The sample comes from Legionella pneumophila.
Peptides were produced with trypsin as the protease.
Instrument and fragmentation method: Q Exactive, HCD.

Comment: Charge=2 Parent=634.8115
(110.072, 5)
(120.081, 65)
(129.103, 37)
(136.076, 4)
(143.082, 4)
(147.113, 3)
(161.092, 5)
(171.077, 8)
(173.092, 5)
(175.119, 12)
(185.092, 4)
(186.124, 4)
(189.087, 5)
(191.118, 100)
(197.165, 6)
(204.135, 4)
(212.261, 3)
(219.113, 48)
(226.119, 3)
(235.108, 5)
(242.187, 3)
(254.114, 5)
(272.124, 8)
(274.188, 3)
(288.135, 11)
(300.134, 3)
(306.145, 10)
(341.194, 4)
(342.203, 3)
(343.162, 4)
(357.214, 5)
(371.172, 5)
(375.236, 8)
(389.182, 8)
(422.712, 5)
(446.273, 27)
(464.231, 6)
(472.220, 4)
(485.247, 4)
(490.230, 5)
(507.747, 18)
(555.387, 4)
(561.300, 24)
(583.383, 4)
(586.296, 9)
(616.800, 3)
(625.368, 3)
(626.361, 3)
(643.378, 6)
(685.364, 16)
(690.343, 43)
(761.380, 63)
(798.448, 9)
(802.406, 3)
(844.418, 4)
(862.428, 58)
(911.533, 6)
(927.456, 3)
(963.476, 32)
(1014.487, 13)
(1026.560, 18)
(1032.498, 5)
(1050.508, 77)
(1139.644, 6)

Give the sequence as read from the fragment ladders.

Precursor record: m/z 634.8115 | charge 2+ | neutral mass 1267.608 Da.

y series (read from the C-terminus; start 19.018, water plus a proton):
y1 175.119: +156.101 = R
y2 274.188: +99.069 = V
y3 375.236: +101.048 = T
y4 446.273: +71.037 = A
y5 561.300: +115.027 = D
y6 690.343: +129.043 = E
y7 761.380: +71.037 = A
y8 862.428: +101.048 = T
y9 963.476: +101.048 = T
y10 1050.508: +87.032 = S
Mass difference, last y ion to MH+: 218.11 = a gap that may be A + F (this step gives no order)

b ladder, read from the N-terminal end, beginning with a proton (1.007):
b2 219.113: +218.106 = a gap that may be A + F (this step gives no order)
b3 306.145: +87.032 = S

The steps fix [218.106]STTAEDATVR, where a mass stands for residues that they leave open.

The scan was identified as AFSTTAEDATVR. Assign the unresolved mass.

218.106 = AF (calculated 218.106)
Its calculated mass is 1267.604 Da, and the precursor gives 1267.608.

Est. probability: 0.99
Ions assigned: imm(F) at 120.081 | int. ST-CO at 161.092 | int. ST-H2O at 171.077 | int. TA at 173.092 | y1 at 175.119 | int. ST at 189.087 | a2 at 191.118 | b2 at 219.113 | int. FS at 235.108 | y2 at 274.188 | b3-H2O at 288.135 | b3 at 306.145 | y3 at 375.236 | b4-H2O at 389.182 | y8-H2O 2+ at 422.712 | y4 at 446.273 | b5-H2O at 490.230 | y5 at 561.300 | y6 at 690.343 | y7 at 761.380 | y8-H2O at 844.418 | y8 at 862.428 | y9 at 963.476 | y10-H2O at 1032.498 | y10 at 1050.508